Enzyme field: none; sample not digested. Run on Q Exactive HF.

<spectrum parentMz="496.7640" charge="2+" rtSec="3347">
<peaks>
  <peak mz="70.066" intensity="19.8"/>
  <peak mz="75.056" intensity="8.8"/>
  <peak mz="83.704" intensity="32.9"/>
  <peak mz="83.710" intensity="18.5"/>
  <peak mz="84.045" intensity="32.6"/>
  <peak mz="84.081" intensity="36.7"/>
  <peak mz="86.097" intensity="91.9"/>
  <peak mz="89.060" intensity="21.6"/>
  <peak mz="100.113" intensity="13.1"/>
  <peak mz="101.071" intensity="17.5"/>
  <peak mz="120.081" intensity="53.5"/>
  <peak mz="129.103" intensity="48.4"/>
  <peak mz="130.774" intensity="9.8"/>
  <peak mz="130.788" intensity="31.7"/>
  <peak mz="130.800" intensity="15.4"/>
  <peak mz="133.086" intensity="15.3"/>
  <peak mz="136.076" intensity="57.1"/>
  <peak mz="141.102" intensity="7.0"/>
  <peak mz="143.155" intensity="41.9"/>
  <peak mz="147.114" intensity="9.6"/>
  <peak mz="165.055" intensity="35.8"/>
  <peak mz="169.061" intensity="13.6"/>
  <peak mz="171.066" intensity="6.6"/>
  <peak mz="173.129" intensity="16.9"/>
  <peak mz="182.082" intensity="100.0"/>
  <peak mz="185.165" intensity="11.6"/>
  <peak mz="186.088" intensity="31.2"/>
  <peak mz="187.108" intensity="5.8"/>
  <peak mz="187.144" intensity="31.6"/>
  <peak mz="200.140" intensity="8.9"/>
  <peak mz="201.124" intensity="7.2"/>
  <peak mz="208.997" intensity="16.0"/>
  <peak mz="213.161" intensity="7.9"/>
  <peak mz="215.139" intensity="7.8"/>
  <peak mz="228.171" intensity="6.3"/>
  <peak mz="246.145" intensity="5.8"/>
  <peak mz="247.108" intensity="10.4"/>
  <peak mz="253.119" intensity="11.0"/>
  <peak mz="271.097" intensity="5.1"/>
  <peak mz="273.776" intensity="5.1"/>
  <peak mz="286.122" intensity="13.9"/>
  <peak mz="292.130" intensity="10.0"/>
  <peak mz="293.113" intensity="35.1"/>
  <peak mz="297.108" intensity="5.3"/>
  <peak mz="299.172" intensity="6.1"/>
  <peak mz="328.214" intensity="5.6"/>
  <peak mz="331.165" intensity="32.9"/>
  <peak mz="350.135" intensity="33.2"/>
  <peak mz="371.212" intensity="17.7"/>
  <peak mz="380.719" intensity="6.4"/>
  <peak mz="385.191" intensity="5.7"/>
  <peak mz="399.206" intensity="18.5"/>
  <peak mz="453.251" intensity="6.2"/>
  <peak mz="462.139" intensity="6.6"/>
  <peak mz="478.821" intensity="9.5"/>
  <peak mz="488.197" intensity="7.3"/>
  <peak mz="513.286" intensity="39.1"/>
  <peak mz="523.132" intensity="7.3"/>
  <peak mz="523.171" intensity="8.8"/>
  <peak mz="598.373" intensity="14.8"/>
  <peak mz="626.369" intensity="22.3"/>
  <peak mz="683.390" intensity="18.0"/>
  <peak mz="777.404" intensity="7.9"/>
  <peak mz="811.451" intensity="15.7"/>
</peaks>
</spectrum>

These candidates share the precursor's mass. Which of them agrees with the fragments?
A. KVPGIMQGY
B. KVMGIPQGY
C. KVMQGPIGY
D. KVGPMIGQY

D (KVGPMIGQY). Matches (b and y ions) = 4 for A, 4 for B, 3 for C and 6 for D.

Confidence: very strong
Marked peaks: 182.082 -> y1, 86.097 -> imm(L/I), 136.076 -> imm(Y), 513.286 -> b5, 84.081 -> imm(K-17), 293.113 -> y2-17, 350.135 -> y3-17, 84.045 -> imm(Q-17), 626.369 -> b6, 70.066 -> imm(P), 399.206 -> int GPMI, 683.390 -> b7, 101.071 -> imm(Q), 811.451 -> b8, 598.373 -> a6, 286.122 -> int GPM, 292.130 -> y2-18, 228.171 -> b2, 299.172 -> int IGQ, 385.191 -> int VGPM